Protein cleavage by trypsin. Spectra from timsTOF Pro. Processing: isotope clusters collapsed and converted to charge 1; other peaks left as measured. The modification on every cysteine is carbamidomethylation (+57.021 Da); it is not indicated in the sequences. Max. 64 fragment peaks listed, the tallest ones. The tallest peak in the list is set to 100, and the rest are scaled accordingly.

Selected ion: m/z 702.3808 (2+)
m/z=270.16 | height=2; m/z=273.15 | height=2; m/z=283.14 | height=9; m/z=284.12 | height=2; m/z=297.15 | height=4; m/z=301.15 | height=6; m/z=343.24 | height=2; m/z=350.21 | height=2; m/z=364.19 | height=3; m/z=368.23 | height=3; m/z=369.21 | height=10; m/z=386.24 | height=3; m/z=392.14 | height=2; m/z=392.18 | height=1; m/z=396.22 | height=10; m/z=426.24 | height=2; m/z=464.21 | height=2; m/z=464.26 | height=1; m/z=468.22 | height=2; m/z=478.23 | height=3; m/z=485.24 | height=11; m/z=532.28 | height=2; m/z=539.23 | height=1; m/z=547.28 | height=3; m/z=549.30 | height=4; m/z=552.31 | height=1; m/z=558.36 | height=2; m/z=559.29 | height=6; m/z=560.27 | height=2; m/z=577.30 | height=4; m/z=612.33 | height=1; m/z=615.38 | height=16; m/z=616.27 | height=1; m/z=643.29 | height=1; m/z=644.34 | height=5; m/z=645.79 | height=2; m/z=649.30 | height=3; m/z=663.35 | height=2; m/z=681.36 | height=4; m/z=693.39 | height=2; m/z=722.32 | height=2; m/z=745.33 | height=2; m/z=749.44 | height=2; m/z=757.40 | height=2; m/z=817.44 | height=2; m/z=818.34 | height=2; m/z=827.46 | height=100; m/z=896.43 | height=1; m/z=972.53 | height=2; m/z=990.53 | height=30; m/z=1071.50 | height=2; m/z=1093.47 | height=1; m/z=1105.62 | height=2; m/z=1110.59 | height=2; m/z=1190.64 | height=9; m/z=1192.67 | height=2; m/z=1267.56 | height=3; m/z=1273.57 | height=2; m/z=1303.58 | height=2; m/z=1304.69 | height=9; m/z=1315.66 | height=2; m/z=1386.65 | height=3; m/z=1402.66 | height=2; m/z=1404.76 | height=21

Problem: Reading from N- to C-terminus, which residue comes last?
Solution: That is lysine (K).

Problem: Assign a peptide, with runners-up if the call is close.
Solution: VNSLYPDGSKPVK
Conf.: 0.99

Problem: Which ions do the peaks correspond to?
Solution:
827.46  y8
990.53  y9
615.38  y6
485.24  int PDGSK
396.22  b4-H2O
283.14  b3-H2O
1190.64  y11
1304.69  y12
301.15  b3
559.29  b5-H2O
644.34  y12-NH3++
577.30  b5
549.30  a5
364.19  int SLY
478.23  int NSLY
343.24  y3
560.27  b5-NH3
273.15  a3
972.53  y9-H2O
693.39  precursor-H2O++
558.36  y5
552.31  y10++